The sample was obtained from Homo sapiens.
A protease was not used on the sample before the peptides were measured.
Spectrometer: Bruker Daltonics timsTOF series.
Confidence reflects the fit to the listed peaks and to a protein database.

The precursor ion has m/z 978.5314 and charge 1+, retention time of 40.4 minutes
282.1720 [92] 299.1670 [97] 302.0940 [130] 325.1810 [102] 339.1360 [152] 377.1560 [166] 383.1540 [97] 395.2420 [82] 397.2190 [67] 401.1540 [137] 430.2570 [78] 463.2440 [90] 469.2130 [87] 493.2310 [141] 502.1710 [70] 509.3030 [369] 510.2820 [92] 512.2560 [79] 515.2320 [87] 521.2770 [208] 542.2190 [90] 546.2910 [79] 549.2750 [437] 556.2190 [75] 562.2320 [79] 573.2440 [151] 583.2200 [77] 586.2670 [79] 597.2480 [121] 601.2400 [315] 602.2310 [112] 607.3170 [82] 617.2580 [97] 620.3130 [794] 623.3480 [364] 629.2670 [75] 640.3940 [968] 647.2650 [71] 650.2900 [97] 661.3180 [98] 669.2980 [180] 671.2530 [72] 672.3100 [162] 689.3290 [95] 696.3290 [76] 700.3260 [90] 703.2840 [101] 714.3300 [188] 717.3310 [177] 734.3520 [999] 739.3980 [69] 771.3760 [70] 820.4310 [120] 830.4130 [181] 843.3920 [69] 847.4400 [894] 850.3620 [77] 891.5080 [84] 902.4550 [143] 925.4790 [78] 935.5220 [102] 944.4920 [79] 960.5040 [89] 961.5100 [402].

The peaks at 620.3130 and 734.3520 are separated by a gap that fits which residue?
gap=114.0390; residue=asparagine (N); residue mass=114.0429

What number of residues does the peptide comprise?
The peptide has 9 residues.

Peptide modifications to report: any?
Nope.

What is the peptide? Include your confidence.
SHNPLANIL (99%)

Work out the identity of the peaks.
299.1670: internal-LAN
325.1810: internal-NPL
339.1360: b3+
430.2570: y4+
509.3030: internal-PLANI
521.2770: a5+
549.2750: b5+
620.3130: b6+
640.3940: y6+
717.3310: b7-NH3+
734.3520: b7+
830.4130: b8-NH3+
847.4400: b8+
891.5080: y8+
960.5040: prec-H2O+
961.5100: prec-NH3+

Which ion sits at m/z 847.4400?
m/z 847.4400 corresponds to b8+, i.e. the first 8 residues (SHNPLANI), charge 1+.

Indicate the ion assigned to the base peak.
m/z 734.3520 corresponds to b7+, i.e. the first 7 residues (SHNPLAN), charge 1+.

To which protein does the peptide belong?
Regulation of nuclear pre-mRNA domain-containing protein 2 (RPRD2, Q5VT52), residues 503 to 511.

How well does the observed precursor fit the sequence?
Compared with the calculated m/z (978.5367), the error amounts to -5.4 ppm.